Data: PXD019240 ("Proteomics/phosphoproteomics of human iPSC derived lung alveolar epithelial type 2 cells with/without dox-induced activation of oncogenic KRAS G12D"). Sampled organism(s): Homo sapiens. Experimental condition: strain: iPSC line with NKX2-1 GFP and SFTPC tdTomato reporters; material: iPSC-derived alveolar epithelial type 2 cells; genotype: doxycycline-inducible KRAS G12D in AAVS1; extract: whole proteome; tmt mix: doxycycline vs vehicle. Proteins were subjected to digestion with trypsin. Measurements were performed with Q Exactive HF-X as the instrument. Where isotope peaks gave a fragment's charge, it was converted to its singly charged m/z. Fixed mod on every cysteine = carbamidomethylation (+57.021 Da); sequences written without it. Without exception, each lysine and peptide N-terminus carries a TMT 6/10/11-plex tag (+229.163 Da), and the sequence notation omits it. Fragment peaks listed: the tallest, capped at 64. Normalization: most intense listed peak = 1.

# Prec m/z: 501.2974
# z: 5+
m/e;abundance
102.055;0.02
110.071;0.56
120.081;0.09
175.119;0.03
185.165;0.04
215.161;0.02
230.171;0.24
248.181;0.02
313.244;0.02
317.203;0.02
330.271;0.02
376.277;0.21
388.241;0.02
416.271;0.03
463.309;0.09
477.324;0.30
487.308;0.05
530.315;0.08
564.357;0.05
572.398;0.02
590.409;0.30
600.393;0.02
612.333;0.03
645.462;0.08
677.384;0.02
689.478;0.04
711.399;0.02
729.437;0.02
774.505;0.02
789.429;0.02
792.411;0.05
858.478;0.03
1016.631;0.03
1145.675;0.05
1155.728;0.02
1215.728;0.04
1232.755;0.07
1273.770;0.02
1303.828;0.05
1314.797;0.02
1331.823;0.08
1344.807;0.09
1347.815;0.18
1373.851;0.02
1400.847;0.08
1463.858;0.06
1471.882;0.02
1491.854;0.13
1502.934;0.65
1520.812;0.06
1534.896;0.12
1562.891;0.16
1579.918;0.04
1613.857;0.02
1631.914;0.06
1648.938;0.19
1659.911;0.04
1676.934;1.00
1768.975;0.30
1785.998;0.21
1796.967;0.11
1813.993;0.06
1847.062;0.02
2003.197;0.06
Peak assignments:
y1	376.277
y2	477.324
y3	590.409
y4	689.478
b6	1232.755
b7	1331.823
b8	1491.854
b9	1562.891
b10	1676.934
b11	1813.993
y3-H2O	572.398
b3-NH3	612.333
b4-NH3	711.399
b6-NH3	1215.728
b7-NH3	1314.797
b10-NH3	1659.911
b11-NH3	1796.967
a7	1303.828
a8	1463.858
a9	1534.896
a10	1648.938
a11	1785.998
immonium H	110.071
immonium F	120.081
cleaved tag	230.171
Peptide call: RDQVFKVCANHVITK
Confidence: 99%
PTMs: only the fixed ones | Chemical formula: C103[13C]12H191N28[15N]3O28S | Theoretical neutral mass: 2501.4509 Da | Precursor mass error: -0.1 ppm | Share of listed intensity explained: 63% | Precursor neutral mass: 2501.451 Da